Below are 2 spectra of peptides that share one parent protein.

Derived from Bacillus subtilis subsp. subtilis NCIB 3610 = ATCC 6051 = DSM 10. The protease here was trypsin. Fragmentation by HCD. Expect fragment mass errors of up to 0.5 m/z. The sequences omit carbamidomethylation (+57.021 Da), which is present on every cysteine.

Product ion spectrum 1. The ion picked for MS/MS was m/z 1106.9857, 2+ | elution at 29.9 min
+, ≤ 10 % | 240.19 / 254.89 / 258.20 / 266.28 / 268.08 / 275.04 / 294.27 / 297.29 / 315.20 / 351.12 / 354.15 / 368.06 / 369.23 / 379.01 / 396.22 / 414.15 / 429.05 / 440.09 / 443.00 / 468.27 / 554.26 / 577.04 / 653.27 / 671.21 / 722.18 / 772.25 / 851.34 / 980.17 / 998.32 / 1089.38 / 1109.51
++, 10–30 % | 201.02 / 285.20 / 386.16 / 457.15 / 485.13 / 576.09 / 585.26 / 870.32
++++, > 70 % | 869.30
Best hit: AEGQVSVEGDDQEPPVYQHE (confident)
Peak annotations:
b2	201.02
b3	258.20
y2	285.20
b4-H2O	368.06
b4	386.16
a5	457.15
b5	485.13
b6-H2O	554.26
y4	576.09
y4 M+1	577.04
b7-H2O	653.27
b7	671.21
y6	772.25
y7-H2O	851.34
y7	869.30
y7 M+1	870.32
y8	998.32
y9-NH3	1109.51

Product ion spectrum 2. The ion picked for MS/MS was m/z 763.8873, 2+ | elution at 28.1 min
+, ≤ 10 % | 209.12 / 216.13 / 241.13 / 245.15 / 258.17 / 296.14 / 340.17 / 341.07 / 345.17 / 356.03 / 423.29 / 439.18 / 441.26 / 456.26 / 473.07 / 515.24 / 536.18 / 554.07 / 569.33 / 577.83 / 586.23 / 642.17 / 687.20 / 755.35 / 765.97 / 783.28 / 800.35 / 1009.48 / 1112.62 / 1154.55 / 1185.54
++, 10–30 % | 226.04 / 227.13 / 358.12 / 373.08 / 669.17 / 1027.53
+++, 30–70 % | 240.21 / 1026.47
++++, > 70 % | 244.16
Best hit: DQEKPELTLDNPK (confident)
Peak annotations:
a2	216.13
b2-H2O or y2-H2O	226.04
y2-NH3 or b2-NH3	227.13
y2	244.16
y3-H2O	340.17
a3	345.17
b3-NH3	356.03
y3	358.12
b3	373.08
y10++	577.83
y5	586.23
y6-H2O	669.17
y6	687.20
y7-NH3	783.28
y7	800.35
y9-NH3	1009.48
y9	1026.47
y9 M+1	1027.53
y10	1154.55

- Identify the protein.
  Bacillopeptidase F (bpr, P16397).

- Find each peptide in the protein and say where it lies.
  AEGQVSVEGDDQEPPVYQHE (522-541), DQEKPELTLDNPK (1240-1252).

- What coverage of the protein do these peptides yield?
  The sequence coverage is 33 of 1433 residues, equal to 2%.